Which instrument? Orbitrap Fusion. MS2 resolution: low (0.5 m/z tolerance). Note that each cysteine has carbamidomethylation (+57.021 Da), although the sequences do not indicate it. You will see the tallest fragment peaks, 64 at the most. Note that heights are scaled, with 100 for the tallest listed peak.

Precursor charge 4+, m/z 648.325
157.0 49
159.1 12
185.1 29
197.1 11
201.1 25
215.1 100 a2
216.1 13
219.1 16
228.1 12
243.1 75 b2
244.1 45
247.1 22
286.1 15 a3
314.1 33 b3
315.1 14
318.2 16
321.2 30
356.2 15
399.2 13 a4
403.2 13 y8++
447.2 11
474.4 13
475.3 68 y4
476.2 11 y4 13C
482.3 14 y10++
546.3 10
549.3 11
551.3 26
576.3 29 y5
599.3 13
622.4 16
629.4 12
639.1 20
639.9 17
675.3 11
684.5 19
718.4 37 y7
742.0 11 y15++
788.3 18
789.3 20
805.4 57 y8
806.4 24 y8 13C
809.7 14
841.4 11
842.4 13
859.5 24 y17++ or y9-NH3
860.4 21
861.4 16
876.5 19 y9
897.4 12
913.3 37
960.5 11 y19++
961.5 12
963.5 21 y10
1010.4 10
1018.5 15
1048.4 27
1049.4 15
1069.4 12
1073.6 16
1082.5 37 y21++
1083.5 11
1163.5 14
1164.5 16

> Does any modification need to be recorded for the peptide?
Yes. On the peptide: a heavy SILAC label on K10, a heavy SILAC label on K24 and a heavy SILAC label on K25.

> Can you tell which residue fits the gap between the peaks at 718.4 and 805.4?
The difference is 87.0, which corresponds to serine (S), residue mass 87.0.

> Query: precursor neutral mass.
2589.271 Da. Working: subtract the proton mass 1.00728 from the m/z, then multiply by 4.

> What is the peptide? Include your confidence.
LEAIEDDSVK[+8.0142]ETDSSSASAATPSK[+8.0142]K[+8.0142], very high